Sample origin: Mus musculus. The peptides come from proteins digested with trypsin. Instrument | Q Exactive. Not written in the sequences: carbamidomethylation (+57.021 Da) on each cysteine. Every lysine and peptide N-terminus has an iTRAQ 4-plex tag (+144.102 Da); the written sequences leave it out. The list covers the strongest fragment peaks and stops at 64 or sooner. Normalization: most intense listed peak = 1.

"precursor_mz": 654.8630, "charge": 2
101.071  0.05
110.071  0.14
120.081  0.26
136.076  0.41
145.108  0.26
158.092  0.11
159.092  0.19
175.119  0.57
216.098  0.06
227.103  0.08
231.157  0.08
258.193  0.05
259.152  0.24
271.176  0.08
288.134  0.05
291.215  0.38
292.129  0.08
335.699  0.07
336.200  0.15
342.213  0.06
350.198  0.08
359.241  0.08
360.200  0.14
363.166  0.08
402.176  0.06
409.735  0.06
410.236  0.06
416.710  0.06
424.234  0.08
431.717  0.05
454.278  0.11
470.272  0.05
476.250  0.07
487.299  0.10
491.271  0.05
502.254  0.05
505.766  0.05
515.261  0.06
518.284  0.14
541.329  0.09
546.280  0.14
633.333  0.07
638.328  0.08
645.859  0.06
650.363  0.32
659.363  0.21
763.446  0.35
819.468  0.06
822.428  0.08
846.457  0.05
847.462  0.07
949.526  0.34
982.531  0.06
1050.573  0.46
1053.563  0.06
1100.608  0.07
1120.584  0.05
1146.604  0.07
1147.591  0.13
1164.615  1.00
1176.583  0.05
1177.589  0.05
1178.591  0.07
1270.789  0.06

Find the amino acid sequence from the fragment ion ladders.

Precursor m/z 654.8630, charge 2+, neutral mass 1307.711 Da.

y series, read from the C-terminus, starting from water plus a proton (19.018):
y1 175.119: +156.101 = R
y3 359.241: +184.122 = tentatively A + L/I, order unknown
y4 487.299: +128.058 = Q
y5 650.363: +163.064 = Y
y6 763.446: +113.083 = L/I
y7 949.526: +186.080 = W
y8 1050.573: +101.047 = T
What remains between the final y ion and the whole peptide (MH+)? 258.15 = N with the terminal +144.10

b series, N-terminal end first, starting from the mass of a proton (1.007):
b1 259.152: +258.145 = N with the terminal +144.10
b2 360.200: +101.048 = T
b3 546.280: +186.080 = W
b4 659.363: +113.083 = L/I
b5 822.428: +163.065 = Y

That gives NTWLYQ[184.122]R; these steps do not settle the rest. L = Leu or Ile.

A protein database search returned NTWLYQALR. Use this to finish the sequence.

AL accounts for the 184.122 gap (calc. 184.121).
The peptide's calculated mass is 1307.711 Da.

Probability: 0.99
What each peak is:
| m/z | ion |
|---|---|
| 101.071 | imm Q |
| 136.076 | imm Y |
| 145.108 | cleaved tag |
| 158.092 | y1-NH3 |
| 159.092 | imm W |
| 175.119 | y1 |
| 231.157 | a1 |
| 259.152 | b1 |
| 271.176 | y2-NH3 |
| 288.134 | internal-TW |
| 292.129 | internal-YQ |
| 342.213 | y3-NH3 |
| 359.241 | y3 |
| 360.200 | b2 |
| 363.166 | internal-YQA |
| 470.272 | y4-NH3 |
| 476.250 | internal-LYQA |
| 487.299 | y4 |
| 518.284 | a3 |
| 546.280 | b3 |
| 633.333 | y5-NH3 |
| 645.859 | p-H2O++ |
| 650.363 | y5 |
| 659.363 | b4 |
| 763.446 | y6 |
| 822.428 | b5 |
| 949.526 | y7 |
| 1050.573 | y8 |